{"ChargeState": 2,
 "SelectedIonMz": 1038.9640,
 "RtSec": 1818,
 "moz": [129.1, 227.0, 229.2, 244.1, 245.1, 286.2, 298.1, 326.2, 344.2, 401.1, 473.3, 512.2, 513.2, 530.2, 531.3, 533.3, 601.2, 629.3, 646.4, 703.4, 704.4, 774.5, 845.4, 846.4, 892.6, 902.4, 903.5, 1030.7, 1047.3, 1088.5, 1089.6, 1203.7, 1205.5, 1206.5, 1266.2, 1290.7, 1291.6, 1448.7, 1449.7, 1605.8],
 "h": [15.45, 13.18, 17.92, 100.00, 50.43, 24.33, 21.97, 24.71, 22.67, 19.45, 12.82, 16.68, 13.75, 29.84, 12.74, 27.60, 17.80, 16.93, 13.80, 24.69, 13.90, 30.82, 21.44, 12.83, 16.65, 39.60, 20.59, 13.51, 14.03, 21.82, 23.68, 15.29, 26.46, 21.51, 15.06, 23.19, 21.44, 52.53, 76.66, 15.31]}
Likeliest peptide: EDVEGVGTSDGEGAAGLSSDPK
Estimated probability: 99%
PTMs: none
Calculated monoisotopic mass: 2075.9131 Da
Precursor mass error: +0.2 ppm
Share of listed intensity explained: 61%
Cleavages seen: 14 of 21
Source protein: Anaphase-promoting complex subunit CDC26 (Cdc26, Q99JP4)
Protein positions: 34-55
Taxon: Mus musculus
Precursor neutral mass: 2075.913 Da
Peak identities:
y2: 244.1
y5: 533.3
y6: 646.4
y7: 703.4
y8: 774.5
y9: 845.4
y10: 902.4
y12: 1088.5
y13: 1203.7
y14: 1290.7
y16: 1448.7
b3: 344.2
b4: 473.3
b5: 530.2
b6: 629.3
y1-H2O: 129.1
b2-H2O: 227.0
b3-H2O: 326.2
b5-H2O: 512.2
a6: 601.2
b5 M+1: 531.3
y7 M+1: 704.4
y10 M+1: 903.5
y14 M+1: 1291.6

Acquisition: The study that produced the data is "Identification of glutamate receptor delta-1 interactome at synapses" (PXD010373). The biological source of the sample is Mus musculus. Cleavage enzyme: trypsin. For these measurements the instrument was Orbitrap Fusion Lumos and fragmentation was done by HCD. Low-resolution MS/MS; allow 0.5 m/z on fragment masses.